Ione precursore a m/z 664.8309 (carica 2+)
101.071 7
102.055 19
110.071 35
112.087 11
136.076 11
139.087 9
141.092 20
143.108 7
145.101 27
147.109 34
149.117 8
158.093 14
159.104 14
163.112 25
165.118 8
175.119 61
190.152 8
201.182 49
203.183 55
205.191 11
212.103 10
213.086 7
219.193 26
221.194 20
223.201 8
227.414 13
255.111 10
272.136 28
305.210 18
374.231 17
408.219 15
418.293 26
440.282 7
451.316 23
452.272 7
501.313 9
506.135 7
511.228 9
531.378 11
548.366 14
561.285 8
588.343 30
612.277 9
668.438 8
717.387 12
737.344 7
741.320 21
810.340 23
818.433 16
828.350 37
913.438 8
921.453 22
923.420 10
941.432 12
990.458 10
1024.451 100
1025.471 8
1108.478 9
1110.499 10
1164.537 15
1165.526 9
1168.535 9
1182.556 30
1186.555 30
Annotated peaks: 175.12 is y1, 501.31 is y4, 588.34 is y5, 717.39 is y6, 818.43 is y7, 921.45 is y8, 408.22 is b1, 511.23 is b2, 612.28 is b3, 741.32 is b4, 828.35 is b5, 941.43 is b6, 158.09 is y1-NH3, 272.14 is y2-NH3, 810.34 is b5-H2O, 923.42 is b6-H2O, 913.44 is a6, 102.06 is immonium E, 112.09 is immonium R-NH3, 305.21 is tag ion
Top candidate: [iTRAQ8plex]-CCTESLVNR
Posterior probability: 0.99
Molecular formula: C46[13C]7H93N16[15N]O18S2
Cleavages seen: 7 of 8
Neutral mass: 1327.647 Da
Residues whose order the peaks leave open: V7-N8

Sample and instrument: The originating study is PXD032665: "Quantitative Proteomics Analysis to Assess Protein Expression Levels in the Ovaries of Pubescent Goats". Organism: Capra hircus. Experimental condition: strain: Anhui white goat; material: ovary; itraq mix: prepubertal and pubertal ovaries. Proteins were cut into peptides with trypsin. What were the spectra measured on? Q Exactive HF.